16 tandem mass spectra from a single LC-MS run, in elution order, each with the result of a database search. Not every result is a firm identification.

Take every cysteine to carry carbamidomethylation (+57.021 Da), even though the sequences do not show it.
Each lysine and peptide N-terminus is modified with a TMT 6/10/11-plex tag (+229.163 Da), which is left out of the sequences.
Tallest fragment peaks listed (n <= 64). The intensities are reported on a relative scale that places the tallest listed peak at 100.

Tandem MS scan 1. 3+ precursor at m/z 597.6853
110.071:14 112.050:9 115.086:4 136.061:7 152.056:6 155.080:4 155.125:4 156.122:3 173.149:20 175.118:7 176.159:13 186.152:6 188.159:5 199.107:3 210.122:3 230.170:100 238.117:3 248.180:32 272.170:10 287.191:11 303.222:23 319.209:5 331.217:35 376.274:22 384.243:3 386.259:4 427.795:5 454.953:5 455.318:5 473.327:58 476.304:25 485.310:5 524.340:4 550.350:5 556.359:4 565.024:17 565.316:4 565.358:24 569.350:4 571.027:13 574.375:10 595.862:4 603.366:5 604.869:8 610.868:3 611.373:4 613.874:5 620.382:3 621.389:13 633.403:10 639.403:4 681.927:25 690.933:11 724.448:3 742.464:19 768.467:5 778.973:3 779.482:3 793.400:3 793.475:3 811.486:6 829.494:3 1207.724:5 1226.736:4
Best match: TPPKS[Phospho]PATPK [confident]
Elemental formula: C70[13C]12H139N15[15N]3O23P
Intensity explained: 56%
What each peak is: whole tag at 230.170, a1 at 303.222, b1 at 331.217, y1 at 376.274, y2-18 at 455.318, y2 at 473.327, b5-98^2+ at 476.304, y3-18 at 556.359, p-98^3+ at 565.024, p-98^3+ M+1 at 565.358, y3 at 574.375, b8-98^2+ at 610.868, b8-98^2+ M+1 at 611.373, y8-98^2+ at 633.403, y9-98^2+ at 681.927, y5-18 at 724.448, y5 at 742.464, y6-98 at 811.486

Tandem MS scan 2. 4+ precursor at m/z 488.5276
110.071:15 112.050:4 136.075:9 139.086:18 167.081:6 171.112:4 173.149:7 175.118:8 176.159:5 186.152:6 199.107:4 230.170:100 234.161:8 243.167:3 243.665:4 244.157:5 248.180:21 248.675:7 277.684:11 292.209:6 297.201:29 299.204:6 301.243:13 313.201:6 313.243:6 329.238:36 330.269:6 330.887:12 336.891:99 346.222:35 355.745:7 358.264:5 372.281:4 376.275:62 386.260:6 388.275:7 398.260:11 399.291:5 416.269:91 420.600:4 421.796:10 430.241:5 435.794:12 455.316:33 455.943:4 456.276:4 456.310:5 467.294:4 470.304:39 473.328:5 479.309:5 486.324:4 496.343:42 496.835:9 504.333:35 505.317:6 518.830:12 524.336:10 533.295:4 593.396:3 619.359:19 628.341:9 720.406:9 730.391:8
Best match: VSPKS[Phospho]PPTDQK [confident]
Elemental formula: C75[13C]12H147N17[15N]3O27P
Intensity explained: 46%
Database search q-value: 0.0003
What each peak is: whole tag at 230.170, y2-17^2+ at 244.157, a1 at 301.243, b1 at 329.238, y1-18 at 358.264, y1 at 376.275, a2 at 388.275, b2-18 at 398.260, b2 at 416.269, b4^2+ at 435.794, b5-98^2+ at 470.304, y2-18 at 486.324, y2 at 504.333, b6-98^2+ at 518.830, y3 at 619.359, y4 at 720.406

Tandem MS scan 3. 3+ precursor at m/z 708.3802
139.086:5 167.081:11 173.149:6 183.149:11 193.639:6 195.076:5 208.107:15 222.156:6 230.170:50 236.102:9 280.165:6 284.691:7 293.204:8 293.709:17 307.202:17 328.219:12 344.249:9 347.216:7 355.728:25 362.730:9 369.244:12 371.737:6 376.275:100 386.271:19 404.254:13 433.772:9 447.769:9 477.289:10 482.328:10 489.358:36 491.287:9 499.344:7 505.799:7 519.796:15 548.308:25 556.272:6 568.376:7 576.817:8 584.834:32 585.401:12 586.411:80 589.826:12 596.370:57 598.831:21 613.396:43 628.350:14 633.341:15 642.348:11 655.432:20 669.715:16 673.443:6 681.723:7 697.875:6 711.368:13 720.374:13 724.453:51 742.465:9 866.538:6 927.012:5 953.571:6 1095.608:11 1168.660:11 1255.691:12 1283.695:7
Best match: RINPPSSGGTSSS[Phospho]PIK [likely] / RINPPSSGGTSS[Phospho]SPIK [unlikely]
What each peak is for the leading candidate: b1^2+ at 193.639, whole tag at 230.170, y3^2+ at 293.709, b3^2+ at 307.202, y4-98^2+ at 328.219, b4-17^2+ at 347.216, b4^2+ at 355.728, y5-98^2+ at 371.737, y1 at 376.275, b1 at 386.271, b5^2+ at 404.254, b6^2+ at 447.769, b2-17 at 482.328, y2 at 489.358, b7^2+ at 491.287, b8^2+ at 519.796, b9^2+ at 548.308, a3 at 585.401, y3 at 586.411, b10-18^2+ at 589.826, b3-17 at 596.370, b10^2+ at 598.831, b3 at 613.396, b11-18^2+ at 633.341, b11^2+ at 642.348, y4-98 at 655.432, b13-98^2+ at 720.374, y5-98 at 742.465, b9 at 1095.608, a11 at 1255.691, b11 at 1283.695

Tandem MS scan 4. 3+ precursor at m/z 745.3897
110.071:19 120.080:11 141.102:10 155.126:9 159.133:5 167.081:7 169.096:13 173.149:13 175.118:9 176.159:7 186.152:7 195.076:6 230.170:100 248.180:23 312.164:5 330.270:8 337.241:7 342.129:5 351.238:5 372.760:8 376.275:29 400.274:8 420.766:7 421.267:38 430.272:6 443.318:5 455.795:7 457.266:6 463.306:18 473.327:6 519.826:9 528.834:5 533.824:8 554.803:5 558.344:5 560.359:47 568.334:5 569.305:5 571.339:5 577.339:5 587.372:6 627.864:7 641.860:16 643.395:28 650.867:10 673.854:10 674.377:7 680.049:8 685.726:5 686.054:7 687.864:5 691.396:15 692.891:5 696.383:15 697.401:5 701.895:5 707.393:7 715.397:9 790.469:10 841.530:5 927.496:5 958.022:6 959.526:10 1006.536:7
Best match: NKAS[Phospho]PQSEFM[Oxidation]PSK [confident]
Elemental formula: C86[13C]12H160N20[15N]3O31PS
Intensity explained: 48%
What each peak is: Imm-F at 120.080, whole tag at 230.170, b2^2+ at 351.238, y1 at 376.275, b4-98^2+ at 421.267, y2 at 463.306, b6-98^2+ at 533.824, y3 at 560.359, b7-98^2+ at 577.339, b8-98^2+ at 641.860, y4-64 at 643.395, y4 at 707.393, b9-98^2+ at 715.397, y5-64 at 790.469, b4-98 at 841.530, y7-64 at 1006.536

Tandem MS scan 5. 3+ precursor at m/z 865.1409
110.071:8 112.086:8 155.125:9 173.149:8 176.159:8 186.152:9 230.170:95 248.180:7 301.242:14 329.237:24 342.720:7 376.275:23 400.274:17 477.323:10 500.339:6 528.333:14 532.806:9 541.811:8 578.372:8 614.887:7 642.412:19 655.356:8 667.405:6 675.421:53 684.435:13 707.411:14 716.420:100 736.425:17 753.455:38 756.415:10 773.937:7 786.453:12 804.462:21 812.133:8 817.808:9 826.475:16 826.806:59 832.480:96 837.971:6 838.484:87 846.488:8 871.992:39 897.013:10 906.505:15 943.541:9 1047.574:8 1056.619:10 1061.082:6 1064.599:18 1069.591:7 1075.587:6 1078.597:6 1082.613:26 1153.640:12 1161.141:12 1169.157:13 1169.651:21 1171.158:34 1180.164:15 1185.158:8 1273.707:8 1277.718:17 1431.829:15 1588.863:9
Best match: VAQRS[Phospho]PVDSGTILREPTTK [confident]
Elemental formula: C103[13C]8H192N29[15N]2O37P
Intensity explained: 58%
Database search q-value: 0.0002
What each peak is: Imm-R-17 at 112.086, whole tag at 230.170, a1 at 301.242, b1 at 329.237, b4^2+ at 342.720, y1 at 376.275, b2 at 400.274, y2 at 477.323, a3 at 500.339, b3 at 528.333, b8-98^2+ at 532.806, y3 at 578.372, b11-98^2+ at 655.356, b4-17 at 667.405, y4 at 675.421, b4 at 684.435, y11-18^2+ at 707.411, y11^2+ at 716.420, b5-98 at 753.455, y12^2+ at 773.937, y5-18 at 786.453, y5 at 804.462, p-98^3+ at 832.480, b14-98^2+ at 846.488, y14^2+ at 871.992, y15-98^2+ at 906.505, y6-17 at 943.541, y7-17 at 1056.619, b8-98 at 1064.599, y11 at 1431.829

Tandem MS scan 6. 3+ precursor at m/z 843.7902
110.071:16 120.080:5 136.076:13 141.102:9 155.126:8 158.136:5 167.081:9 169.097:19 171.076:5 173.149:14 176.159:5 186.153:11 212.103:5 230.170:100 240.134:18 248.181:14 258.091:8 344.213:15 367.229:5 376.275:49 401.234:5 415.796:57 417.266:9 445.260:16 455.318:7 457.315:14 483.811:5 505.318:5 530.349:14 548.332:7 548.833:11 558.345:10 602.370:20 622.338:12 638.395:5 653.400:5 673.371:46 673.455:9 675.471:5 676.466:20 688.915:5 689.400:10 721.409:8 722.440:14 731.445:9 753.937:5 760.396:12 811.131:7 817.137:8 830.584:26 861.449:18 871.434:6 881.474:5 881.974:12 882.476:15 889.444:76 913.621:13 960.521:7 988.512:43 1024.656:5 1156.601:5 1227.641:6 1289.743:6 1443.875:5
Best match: NTLDSEVPAAYQT[Phospho]PKK [confident]
Elemental formula: C101[13C]12H185N23[15N]3O36P
Intensity explained: 68%
What each peak is: Imm-Y at 136.076, PA-28 internal at 141.102, PA internal at 169.097, whole tag at 230.170, PAA internal at 240.134, b1 at 344.213, y1 at 376.275, y3^2+ at 415.796, a2 at 417.266, b2 at 445.260, PK internal at 455.318, y4-98^2+ at 457.315, a3 at 530.349, b3 at 558.345, y7-98^2+ at 638.395, b4 at 673.371, y9-98^2+ at 722.440, b5 at 760.396, p-98^3+ at 811.131, y3 at 830.584, a6 at 861.449, b6-18 at 871.434, b6 at 889.444, y4-98 at 913.621, a7 at 960.521, b7 at 988.512, b9 at 1156.601, b10 at 1227.641, y9-98 at 1443.875

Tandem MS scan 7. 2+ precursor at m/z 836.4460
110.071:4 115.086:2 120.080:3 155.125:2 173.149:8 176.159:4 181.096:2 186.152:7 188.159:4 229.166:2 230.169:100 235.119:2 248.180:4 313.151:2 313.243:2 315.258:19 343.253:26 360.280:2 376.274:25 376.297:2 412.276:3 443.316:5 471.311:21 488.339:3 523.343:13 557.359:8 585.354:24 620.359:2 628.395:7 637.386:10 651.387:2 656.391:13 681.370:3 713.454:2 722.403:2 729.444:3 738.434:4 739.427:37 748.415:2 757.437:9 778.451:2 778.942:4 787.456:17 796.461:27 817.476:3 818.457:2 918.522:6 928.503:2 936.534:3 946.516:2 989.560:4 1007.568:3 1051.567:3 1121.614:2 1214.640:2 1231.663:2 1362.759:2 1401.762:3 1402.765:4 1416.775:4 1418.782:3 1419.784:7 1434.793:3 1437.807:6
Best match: LQNAT[Phospho]PTNFK [probable] / LQNATPT[Phospho]NFK [unlikely]
Elemental formula: C66[13C]8H121N16[15N]2O23P
Intensity explained: 70%
What each peak is for the leading candidate: Imm-F at 120.080, whole tag at 230.169, PTN internal at 313.151, a1 at 315.258, b1 at 343.253, y1 at 376.274, a2 at 443.316, b2 at 471.311, y2 at 523.343, a3 at 557.359, b3 at 585.354, y3-17 at 620.359, a4 at 628.395, y3 at 637.386, b4 at 656.391, y4 at 738.434, b5-98 at 739.427, p-98^2+ at 787.456, y5-18 at 817.476, y5-17 at 818.457, y6-98 at 918.522, y7-98 at 989.560, b8-98 at 1051.567, y9-98 at 1231.663

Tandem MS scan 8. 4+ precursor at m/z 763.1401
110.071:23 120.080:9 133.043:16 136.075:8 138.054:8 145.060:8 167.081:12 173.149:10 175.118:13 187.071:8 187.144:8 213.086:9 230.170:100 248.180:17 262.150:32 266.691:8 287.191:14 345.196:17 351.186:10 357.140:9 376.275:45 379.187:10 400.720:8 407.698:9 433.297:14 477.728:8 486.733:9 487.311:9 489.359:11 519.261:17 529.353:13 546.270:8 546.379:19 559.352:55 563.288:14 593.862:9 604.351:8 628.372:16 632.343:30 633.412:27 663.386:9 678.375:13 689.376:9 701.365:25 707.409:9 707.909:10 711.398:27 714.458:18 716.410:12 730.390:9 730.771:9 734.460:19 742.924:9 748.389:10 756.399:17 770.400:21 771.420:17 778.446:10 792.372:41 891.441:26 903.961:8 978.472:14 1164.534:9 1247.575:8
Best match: DSSLCVSGETLAAGTSS[Phospho]PKTEGK [probable]
Elemental formula: C116[13C]12H217N29[15N]3O48PS
Intensity explained: 43%
What each peak is: Imm-C(cam) at 133.043, whole tag at 230.170, b1 at 345.196, y1 at 376.275, y2 at 433.297, b3 at 519.261, y6^2+ at 559.352, y7-98^2+ at 593.862, a4 at 604.351, b4 at 632.343, y4 at 663.386, y10-98^2+ at 716.410, y10-18^2+ at 756.399, b5 at 792.372, b6 at 891.441, b7 at 978.472, b9 at 1164.534, b10-18 at 1247.575

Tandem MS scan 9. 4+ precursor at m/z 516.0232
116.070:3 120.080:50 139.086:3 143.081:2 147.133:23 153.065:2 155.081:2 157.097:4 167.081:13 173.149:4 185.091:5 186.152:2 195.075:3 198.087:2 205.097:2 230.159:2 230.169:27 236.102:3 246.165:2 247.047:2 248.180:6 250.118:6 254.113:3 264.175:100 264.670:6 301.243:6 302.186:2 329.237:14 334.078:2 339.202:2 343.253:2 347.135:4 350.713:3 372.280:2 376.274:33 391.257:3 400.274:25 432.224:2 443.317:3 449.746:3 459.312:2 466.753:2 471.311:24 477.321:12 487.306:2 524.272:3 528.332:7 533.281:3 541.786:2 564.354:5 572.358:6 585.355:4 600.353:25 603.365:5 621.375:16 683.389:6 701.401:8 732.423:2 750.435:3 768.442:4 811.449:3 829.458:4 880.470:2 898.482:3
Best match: VAAETQS[Phospho]PSLFGSTK [probable]
Elemental formula: C82[13C]8H148N19[15N]2O31P
Intensity explained: 59%
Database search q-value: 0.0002
What each peak is: Imm-F at 120.080, AA internal at 143.081, PS-28 internal at 157.097, PS-18 internal at 167.081, PS internal at 185.091, FG internal at 205.097, y2-18^2+ at 230.159, whole tag at 230.169, a1 at 301.243, y4-18^2+ at 302.186, b1 at 329.237, a2 at 372.280, y1 at 376.274, b2 at 400.274, a3 at 443.317, y2-18 at 459.312, b3 at 471.311, y2 at 477.321, y3 at 564.354, a4 at 572.358, b4 at 600.353, y4-18 at 603.365, y4 at 621.375, b5-18 at 683.389, b5 at 701.401, y5-18 at 750.435, y5 at 768.442, b6-18 at 811.449, b6 at 829.458, b7-98 at 898.482

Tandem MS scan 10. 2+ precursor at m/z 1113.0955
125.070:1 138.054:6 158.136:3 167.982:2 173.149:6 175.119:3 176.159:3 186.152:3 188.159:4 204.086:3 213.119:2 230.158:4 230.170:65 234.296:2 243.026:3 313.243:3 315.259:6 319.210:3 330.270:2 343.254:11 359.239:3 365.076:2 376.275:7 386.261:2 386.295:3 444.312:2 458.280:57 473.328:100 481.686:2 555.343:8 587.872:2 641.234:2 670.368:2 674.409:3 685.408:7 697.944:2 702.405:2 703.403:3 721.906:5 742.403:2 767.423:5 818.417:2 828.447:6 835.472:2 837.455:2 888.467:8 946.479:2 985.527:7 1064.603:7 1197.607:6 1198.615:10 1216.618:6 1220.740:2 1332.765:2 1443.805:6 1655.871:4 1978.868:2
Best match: LDPFADGGKT[Phospho]PDPK [confident]
Elemental formula: C89[13C]12H161N19[15N]3O31P
Intensity explained: 63%
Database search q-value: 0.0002
What each peak is: whole tag at 230.170, a1 at 315.259, b1 at 343.254, y1 at 376.275, b2 at 458.280, y2 at 473.328, a4 at 674.409, y4 at 685.408, b4 at 702.405, b10-98^2+ at 721.906, y12-98^2+ at 835.472, b6 at 888.467

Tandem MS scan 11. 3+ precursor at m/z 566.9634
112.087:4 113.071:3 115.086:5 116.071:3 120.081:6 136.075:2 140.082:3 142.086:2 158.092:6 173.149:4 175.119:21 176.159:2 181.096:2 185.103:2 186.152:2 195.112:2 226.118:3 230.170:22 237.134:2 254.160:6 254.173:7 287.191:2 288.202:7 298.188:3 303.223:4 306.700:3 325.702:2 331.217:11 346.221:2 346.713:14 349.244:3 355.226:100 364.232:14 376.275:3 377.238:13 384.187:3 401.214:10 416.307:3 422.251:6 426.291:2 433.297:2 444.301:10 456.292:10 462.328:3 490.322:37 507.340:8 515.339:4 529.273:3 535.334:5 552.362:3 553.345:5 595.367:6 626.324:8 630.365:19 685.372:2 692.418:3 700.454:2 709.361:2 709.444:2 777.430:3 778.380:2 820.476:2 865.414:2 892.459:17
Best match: TLADFDPRVS[Phospho]IR [confident]
Elemental formula: C69[13C]4H121N19[15N]O24P
Intensity explained: 54%
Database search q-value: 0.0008
What each peak is: Imm-R-17 at 112.087, Imm-F at 120.081, y1-17 at 158.092, y1 at 175.119, whole tag at 230.170, PR internal at 254.160, y2 at 288.202, a1 at 303.223, y5-98^2+ at 306.700, b1 at 331.217, y6-98^2+ at 355.226, a2 at 416.307, b2-18 at 426.291, b2 at 444.301, y4-98 at 456.292, b3 at 515.339, b4 at 630.365, y6-98 at 709.444, b5 at 777.430, b6 at 892.459

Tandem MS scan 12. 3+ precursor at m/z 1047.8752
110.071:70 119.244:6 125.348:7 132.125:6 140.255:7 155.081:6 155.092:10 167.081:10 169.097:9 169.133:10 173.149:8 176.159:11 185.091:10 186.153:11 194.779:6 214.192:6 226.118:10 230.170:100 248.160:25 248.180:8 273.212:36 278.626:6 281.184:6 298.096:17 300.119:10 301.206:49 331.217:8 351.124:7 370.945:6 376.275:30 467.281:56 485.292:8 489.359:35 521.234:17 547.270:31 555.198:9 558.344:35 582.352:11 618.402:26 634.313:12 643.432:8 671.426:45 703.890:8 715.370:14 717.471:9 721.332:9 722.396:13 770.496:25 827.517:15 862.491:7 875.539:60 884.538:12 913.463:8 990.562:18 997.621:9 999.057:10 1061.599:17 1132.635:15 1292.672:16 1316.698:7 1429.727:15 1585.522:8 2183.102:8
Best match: APSPT[Phospho]GPALISGASPVHCAADGTVELK [likely] / APS[Phospho]PTGPALISGASPVHCAADGTVELK [unlikely]
What each peak is for the leading candidate: Imm-H at 110.071, GP internal at 155.081, PS-18 internal at 167.081, PA internal at 169.097, PS internal at 185.091, GPA internal at 226.118, whole tag at 230.170, a1 at 273.212, HC internal at 298.096, b1 at 301.206, y1 at 376.275, b3-18 at 467.281, b3 at 485.292, y2 at 489.359, y3 at 618.402, y11^2+ at 715.370, y4 at 717.471, b6-98 at 722.396, y6 at 875.539, y7 at 990.562, y8 at 1061.599, y9 at 1132.635, y10 at 1292.672, b13 at 1429.727

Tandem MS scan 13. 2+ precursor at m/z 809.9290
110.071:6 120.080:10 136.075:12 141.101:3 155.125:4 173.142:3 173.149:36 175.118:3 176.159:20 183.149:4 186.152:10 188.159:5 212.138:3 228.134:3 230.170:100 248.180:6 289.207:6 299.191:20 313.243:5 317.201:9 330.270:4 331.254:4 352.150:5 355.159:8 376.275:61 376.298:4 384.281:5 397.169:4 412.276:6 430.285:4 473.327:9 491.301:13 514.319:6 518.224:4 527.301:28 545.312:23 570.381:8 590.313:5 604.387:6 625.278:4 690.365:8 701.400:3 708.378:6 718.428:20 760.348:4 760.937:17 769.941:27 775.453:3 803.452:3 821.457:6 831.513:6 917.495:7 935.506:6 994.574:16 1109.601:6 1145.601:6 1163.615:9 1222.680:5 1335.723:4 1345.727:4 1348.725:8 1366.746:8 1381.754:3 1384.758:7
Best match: S[Phospho]LDYLNLDK [confident]
Elemental formula: C64[13C]8H118N13[15N]2O24P
Intensity explained: 50%
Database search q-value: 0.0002
What each peak is: Imm-Y at 136.075, whole tag at 230.170, y1 at 376.275, b1 at 397.169, b2-98 at 412.276, y2 at 491.301, b3-98 at 527.301, y3 at 604.387, b3 at 625.278, b4-98 at 690.365, y4-17 at 701.400, y4 at 718.428, p-98^2+ at 760.937, b5-98 at 803.452, y5 at 831.513, b6-98 at 917.495, y6 at 994.574, y7 at 1109.601, b8-98 at 1145.601, y8 at 1222.680

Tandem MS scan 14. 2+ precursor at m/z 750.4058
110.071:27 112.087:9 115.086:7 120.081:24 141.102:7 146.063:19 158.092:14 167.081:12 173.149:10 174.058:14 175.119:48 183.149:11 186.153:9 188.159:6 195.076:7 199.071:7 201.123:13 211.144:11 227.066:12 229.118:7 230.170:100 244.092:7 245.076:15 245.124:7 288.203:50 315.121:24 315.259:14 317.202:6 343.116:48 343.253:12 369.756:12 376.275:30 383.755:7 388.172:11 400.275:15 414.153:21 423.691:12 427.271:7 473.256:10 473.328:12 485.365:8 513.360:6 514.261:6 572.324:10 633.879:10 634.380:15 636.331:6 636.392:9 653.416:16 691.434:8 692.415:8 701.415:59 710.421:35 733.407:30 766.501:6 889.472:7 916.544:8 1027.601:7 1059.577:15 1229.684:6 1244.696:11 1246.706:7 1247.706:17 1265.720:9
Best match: LGLGT[Phospho]LSSSLSR [confident]
Elemental formula: C58[13C]4H112N16[15N]O23P
Intensity explained: 35%
What each peak is: Imm-R-17 at 112.087, y1-17 at 158.092, y1 at 175.119, whole tag at 230.170, y2-17 at 245.124, a1 at 315.259, b1 at 343.253, b2 at 400.275, a3 at 485.365, b3 at 513.360, y6 at 636.331, b5-98 at 653.416, p-98^2+ at 701.415, b6-98 at 766.501, y9-98 at 889.472, b9-98 at 1027.601, y11-98 at 1059.577

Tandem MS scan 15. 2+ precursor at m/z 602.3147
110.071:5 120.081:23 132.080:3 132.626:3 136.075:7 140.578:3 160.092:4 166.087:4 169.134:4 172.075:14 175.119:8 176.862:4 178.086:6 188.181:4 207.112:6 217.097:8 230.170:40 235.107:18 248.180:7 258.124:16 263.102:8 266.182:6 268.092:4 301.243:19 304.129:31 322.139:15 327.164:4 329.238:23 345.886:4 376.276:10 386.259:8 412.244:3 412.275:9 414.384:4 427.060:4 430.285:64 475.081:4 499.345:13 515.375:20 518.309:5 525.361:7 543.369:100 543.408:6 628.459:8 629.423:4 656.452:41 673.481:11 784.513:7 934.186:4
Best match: VTLLQSS[Phospho]F [likely] / VTLLQS[Phospho]SF [unlikely]
What each peak is for the leading candidate: Imm-F at 120.081, y1 at 166.087, whole tag at 230.170, y2-98 at 235.107, a1 at 301.243, y3-98 at 322.139, b1 at 329.238, b2-18 at 412.275, b2 at 430.285, a3 at 515.375, b3-18 at 525.361, b3 at 543.369, a4 at 628.459, b4 at 656.452, b5 at 784.513

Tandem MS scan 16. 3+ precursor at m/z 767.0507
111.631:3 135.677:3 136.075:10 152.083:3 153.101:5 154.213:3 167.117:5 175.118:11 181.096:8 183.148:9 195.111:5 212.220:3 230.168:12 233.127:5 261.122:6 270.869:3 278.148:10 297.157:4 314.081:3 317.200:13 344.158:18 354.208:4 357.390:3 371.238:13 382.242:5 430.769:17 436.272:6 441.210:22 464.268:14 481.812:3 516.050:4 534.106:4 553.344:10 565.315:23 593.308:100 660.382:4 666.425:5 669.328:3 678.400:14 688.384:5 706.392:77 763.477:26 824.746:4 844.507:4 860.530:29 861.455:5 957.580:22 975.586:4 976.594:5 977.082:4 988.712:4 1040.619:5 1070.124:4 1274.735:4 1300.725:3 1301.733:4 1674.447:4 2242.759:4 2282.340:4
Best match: SFELPPYT[Phospho]PPPILS[Phospho]PVR [probable] / SFELPPY[Phospho]TPPPILS[Phospho]PVR [unlikely]
Elemental formula: C100[13C]4H162N21[15N]O32P2
Intensity explained: 71%
What each peak is for the leading candidate: Imm-Y at 136.075, PP-28 internal at 167.117, y1 at 175.118, PP internal at 195.111, whole tag at 230.168, PY-28 internal at 233.127, PY internal at 261.122, b1 at 317.200, y3-17 at 354.208, y3 at 371.238, y7-98^2+ at 382.242, y8-98^2+ at 430.769, a2 at 436.272, b2 at 464.268, y5-98 at 553.344, a3 at 565.315, b3 at 593.308, y6-98 at 666.425, a4 at 678.400, b4-18 at 688.384, b4 at 706.392, y7-98 at 763.477, y8-98 at 860.530, y7 at 861.455, y9-98 at 957.580

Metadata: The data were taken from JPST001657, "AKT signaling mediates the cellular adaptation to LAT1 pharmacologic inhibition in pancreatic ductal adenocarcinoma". The sample material stems from Homo sapiens. Proteolysis was carried out with trypsin. Spectra from Q Exactive.